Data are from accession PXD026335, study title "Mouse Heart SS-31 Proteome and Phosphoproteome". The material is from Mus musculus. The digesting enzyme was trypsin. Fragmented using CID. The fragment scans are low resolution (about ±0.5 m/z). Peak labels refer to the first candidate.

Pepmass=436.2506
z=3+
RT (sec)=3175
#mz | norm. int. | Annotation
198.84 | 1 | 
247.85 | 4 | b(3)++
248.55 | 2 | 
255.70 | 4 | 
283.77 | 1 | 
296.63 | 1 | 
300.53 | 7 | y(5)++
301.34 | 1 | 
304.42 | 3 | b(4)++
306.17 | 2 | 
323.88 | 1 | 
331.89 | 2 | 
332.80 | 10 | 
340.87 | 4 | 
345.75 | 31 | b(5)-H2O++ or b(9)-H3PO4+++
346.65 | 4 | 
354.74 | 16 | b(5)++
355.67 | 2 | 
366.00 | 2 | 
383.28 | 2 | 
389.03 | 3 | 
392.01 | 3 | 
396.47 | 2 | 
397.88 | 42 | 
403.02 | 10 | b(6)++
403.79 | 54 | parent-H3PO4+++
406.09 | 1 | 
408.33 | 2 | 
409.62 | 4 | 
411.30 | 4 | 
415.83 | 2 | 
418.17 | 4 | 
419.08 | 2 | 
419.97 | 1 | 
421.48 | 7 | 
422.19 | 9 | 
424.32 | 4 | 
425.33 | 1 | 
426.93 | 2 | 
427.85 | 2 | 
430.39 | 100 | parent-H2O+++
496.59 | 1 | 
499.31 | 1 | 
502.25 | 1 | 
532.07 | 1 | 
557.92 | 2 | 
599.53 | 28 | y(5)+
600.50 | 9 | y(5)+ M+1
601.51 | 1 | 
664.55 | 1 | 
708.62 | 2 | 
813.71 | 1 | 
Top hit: RRT[+79.9663]LTPLTLR - 55%; RRTLT[+79.9663]PLTLR - 35%
Species: Mus musculus